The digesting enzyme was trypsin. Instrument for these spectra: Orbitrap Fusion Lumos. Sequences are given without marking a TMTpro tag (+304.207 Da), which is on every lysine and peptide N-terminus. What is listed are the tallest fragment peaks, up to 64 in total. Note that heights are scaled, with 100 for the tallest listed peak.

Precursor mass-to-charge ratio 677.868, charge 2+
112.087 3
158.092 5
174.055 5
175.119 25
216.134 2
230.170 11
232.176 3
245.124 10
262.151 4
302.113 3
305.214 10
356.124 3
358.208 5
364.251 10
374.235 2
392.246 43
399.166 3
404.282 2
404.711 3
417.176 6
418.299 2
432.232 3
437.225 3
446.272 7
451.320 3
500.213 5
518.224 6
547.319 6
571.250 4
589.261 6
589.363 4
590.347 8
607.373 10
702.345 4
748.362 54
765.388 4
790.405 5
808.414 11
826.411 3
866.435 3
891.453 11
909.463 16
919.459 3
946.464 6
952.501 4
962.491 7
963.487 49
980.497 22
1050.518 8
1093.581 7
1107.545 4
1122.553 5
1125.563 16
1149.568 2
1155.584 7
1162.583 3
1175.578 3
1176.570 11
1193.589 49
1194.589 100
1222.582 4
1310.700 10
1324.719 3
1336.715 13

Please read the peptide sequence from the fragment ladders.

In neutral form, the 2+ precursor at m/z 677.868 has a mass of 1353.721 Da.

y series, C-terminal residue first, counted from water plus a proton (19.018):
y1 175.119: +156.101 = R
y2 262.151: +87.032 = S
y4 446.272: +184.121 = a mass that would fit A + L/I
y5 547.319: +101.047 = T
y? 765.388: +218.069 = a mass that would fit A + M(+15.99), or M + S
y? 866.435: +101.047 = T
y? 963.487: +97.052 = P
From the last y ion to the whole peptide (MH+): 391.24 = S with the terminal +304.21

b ladder from the N-terminus, baseline proton = 1.007:
b1 392.246: +391.239 = S with the terminal +304.21
b3 590.347: +198.101 = a mass that would fit P + T
b? 808.414: +218.067 = a mass that would fit A + M(+15.99), or M + S
b? 909.463: +101.049 = T
b? 980.497: +71.034 = A
b? 1093.581: +113.084 = L/I
Difference between MH+ less water and the last b ion: 243.14 = a mass that would fit R + S

Together the steps give SPT<218.067>TALSR, with each open stretch written as its mass. L = Leu or Ile.

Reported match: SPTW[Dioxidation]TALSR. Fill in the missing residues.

218.067 Da is W[Dioxidation], whose residues add up to 218.069.
Whole peptide: calculated 1353.721 Da, measured 1353.721.

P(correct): 90%
Identified fragments: 112.087 is Imm-R-17, 158.092 is y1-17, 175.119 is y1, 245.124 is y2-17, 262.151 is y2, 305.214 is whole tag, 358.208 is y3-17, 364.251 is a1, 392.246 is b1, 399.166 is int PTW[Dioxidation]-18, 417.176 is int PTW[Dioxidation], 446.272 is y4, 518.224 is int PTW[Dioxidation]T, 547.319 is y5, 589.261 is int PTW[Dioxidation]TA, 590.347 is b3, 702.345 is int PTW[Dioxidation]TAL, 748.362 is y6-17, 765.388 is y6, 790.405 is b4-18, 808.414 is b4, 866.435 is y7, 891.453 is b5-18, 909.463 is b5, 946.464 is y8-17, 952.501 is a6, 962.491 is b6-18, 963.487 is y8, 980.497 is b6, 1093.581 is b7